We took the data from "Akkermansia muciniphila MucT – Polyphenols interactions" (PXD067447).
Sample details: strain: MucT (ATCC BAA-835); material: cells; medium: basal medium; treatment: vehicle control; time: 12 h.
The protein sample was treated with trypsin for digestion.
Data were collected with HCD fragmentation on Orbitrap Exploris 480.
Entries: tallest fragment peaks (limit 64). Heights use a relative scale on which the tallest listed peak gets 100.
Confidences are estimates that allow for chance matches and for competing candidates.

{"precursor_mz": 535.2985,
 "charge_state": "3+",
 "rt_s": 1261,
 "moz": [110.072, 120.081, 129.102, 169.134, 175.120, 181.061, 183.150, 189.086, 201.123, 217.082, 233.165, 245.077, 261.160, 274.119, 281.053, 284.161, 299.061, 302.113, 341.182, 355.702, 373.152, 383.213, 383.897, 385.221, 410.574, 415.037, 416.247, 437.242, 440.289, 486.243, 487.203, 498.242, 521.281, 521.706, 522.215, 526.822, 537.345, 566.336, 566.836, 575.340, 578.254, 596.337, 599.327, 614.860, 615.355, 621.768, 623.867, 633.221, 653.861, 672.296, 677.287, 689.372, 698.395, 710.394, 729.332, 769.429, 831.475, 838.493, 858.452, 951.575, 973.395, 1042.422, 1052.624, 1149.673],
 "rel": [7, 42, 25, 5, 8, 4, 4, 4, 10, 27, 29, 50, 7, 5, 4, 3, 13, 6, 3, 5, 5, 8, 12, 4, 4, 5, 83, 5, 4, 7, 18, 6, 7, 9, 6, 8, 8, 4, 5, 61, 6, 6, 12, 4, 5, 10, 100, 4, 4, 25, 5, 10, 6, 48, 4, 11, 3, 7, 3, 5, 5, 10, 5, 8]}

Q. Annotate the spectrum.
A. 175.120: y1, 710.394: y6, 355.702: y6^2+, 838.493: y7, 951.575: y8, 1052.624: y9, 526.822: y9^2+, 1149.673: y10, 575.340: y10^2+, 623.867: y11^2+, 416.247: y11^3+, 245.077: b2, 566.336: y10-18^2+, 566.836: y10-17^2+, 614.860: y11-18^2+, 615.355: y11-17^2+, 217.082: a2, 437.242: int ELPP, 440.289: int PTLK

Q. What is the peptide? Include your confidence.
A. DELPPTLKPQVNPR
Certainty: near certain
Close rivals: nothing close